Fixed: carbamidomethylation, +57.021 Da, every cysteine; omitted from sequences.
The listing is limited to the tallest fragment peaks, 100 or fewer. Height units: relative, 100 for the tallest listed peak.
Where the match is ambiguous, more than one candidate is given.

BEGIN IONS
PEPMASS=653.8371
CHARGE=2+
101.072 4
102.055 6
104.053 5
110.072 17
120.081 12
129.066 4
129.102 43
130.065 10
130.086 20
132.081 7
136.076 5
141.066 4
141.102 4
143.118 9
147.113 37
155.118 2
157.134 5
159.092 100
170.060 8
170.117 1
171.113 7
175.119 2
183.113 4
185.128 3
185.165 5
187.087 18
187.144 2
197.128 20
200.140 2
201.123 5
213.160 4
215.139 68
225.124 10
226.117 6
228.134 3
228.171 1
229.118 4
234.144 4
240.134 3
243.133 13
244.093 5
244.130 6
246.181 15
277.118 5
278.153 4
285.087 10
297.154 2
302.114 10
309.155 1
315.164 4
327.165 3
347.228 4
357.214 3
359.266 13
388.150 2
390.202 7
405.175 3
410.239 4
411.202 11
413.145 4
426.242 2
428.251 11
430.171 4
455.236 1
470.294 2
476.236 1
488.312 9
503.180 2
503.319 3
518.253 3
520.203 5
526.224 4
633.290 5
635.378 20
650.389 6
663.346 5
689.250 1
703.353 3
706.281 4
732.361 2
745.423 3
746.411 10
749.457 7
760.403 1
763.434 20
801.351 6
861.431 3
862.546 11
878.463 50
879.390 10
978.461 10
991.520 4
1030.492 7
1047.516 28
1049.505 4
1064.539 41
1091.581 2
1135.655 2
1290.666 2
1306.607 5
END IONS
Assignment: ELWDQFELVK [99%]
Calculated monoisotopic mass: 1305.6605 Da
Precursor mass error: -0.7 ppm
Bond coverage: 8 of 9
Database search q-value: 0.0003
Protein: Uncharacterized protein (NEMVEDRAFT_v1g160673, A7RMS6)
Residues: 6-15
Protein's organism: Nematostella vectensis
Neutral mass: 1305.660 Da
Order taken from the database: E1-L2
Ions assigned:
147.113  y1
246.181  y2
359.266  y3
488.312  y4
635.378  y5
763.434  y6
878.463  y7
1064.539  y8
243.133  b2
129.102  y1-H2O
130.086  y1-NH3
228.171  y2-H2O
470.294  y4-H2O
745.423  y6-H2O
746.411  y6-NH3
861.431  y7-NH3
1047.516  y8-NH3
225.124  b2-H2O
411.202  b3-H2O
526.224  b4-H2O
801.351  b6-H2O
102.055  a1
215.139  a2
185.165  int. LV-CO
213.160  int. LV
244.093  int. DQ
277.118  int. FE
302.114  int. WD
390.202  int. FEL
405.175  int. QFE
430.171  int. WDQ
520.203  int. DQFE
101.072  imm. Q
120.081  imm. F
159.092  imm. W

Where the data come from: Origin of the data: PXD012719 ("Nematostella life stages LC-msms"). The sample was taken from Nematostella vectensis. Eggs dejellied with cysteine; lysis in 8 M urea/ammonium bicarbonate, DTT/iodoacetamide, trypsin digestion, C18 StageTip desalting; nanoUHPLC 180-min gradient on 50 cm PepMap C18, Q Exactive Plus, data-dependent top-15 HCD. Protein digestion was performed with trypsin. Where isotope peaks gave a fragment's charge, it was converted to its singly charged m/z.